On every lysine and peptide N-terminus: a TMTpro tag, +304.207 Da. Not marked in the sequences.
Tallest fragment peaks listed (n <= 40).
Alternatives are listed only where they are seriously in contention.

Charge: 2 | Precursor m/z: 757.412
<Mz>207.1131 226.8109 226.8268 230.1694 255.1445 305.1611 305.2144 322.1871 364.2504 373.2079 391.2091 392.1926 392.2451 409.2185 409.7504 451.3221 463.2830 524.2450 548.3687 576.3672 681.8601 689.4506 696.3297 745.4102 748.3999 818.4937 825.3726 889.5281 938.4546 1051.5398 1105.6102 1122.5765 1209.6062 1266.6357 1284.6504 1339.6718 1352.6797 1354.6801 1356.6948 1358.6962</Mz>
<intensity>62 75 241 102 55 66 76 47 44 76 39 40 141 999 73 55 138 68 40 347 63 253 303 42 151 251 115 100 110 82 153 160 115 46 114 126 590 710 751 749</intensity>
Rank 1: SALIEATDSFR - 99%
Mods: only the fixed ones
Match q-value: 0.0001
Source protein: Proline iminopeptidase (pip, Q6MHR0)
Protein positions: 303-313
Species: Bdellovibrio bacteriovorus
Observed mass: 1512.809 Da
Residues the ladder does not order: F10-R11
Marked peaks: 305.1611 y2-NH3 | 305.2144 whole tag | 322.1871 y2 | 364.2504 a1 | 391.2091 y3-H2O | 392.1926 y3-NH3 | 392.2451 b1 | 409.2185 y3 | 463.2830 b2 | 524.2450 y4 | 548.3687 a3 | 576.3672 b3 | 689.4506 b4 | 696.3297 y6 | 748.3999 precursor-H2O++ | 818.4937 b5 | 825.3726 y7 | 889.5281 b6 | 938.4546 y8 | 1051.5398 y9 | 1105.6102 b8 | 1122.5765 y10

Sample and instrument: Material from Bdellovibrio bacteriovorus HD100 was analysed. Experimental condition: strain: HD100 and K-12 MG1655; material: cell pellet; genotype: wild type; medium: Ca/HEPES buffer. The digest was prepared with trypsin. These spectra were measured on Orbitrap Fusion Lumos.